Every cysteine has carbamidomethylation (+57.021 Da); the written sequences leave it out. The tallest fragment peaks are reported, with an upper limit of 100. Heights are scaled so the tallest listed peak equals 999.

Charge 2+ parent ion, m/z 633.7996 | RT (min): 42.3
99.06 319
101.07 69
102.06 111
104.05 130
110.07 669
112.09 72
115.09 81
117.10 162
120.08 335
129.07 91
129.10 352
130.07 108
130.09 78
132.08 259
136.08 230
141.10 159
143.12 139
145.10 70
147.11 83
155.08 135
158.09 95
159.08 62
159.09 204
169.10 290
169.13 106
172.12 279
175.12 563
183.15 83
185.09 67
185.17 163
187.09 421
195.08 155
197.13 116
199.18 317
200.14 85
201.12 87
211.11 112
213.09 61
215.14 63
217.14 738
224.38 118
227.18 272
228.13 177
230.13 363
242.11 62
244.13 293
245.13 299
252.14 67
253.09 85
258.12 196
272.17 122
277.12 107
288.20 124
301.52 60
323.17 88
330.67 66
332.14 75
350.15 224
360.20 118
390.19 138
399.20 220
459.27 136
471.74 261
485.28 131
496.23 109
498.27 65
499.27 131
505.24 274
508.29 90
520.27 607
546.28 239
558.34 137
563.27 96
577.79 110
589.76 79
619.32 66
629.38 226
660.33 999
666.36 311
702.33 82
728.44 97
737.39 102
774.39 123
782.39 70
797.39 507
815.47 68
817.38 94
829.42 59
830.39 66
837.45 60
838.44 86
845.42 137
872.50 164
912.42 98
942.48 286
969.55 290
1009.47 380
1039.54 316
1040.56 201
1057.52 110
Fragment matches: {"175.12": "y1 +R", "563.27": "y4 +AWM", "660.33": "y5 +P", "330.67": "y5++", "797.39": "y6 +H", "399.20": "y6++", "912.42": "y7 +D", "1009.47": "y8 +P", "505.24": "y8++", "258.12": "b2 +AW", "158.09": "y1-NH3", "496.23": "y8-H2O++", "589.76": "y9-NH3++", "230.13": "a2", "350.15": "PDH internal", "104.05": "M immonium", "110.07": "H immonium", "112.09": "R-NH3 immonium", "159.09": "W immonium"}
Possible identities:
1. AWPDHPAWMR | near certain
Bond coverage: 6 of 9
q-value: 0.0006
From protein: DJ-1/PfpI family protein (OGH68_13620, A0ABY6I603)
Position in protein: 166-175
Organism: Streptomyces peucetius
Measured neutral mass: 1265.585 Da

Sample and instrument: The sample was sourced from Streptomyces peucetius subsp. caesius. Biomass lysed in SDS buffer, chloroform-methanol precipitation, RapiGest, DTT/iodoacetamide, trypsin digestion, StageTip C18 desalting; nanoLC (HSS T3 C18) on Q Exactive HF, positive DDA, MaxQuant LFQ. Digest: trypsin. Instrument: Q Exactive HF (fragmentation by HCD).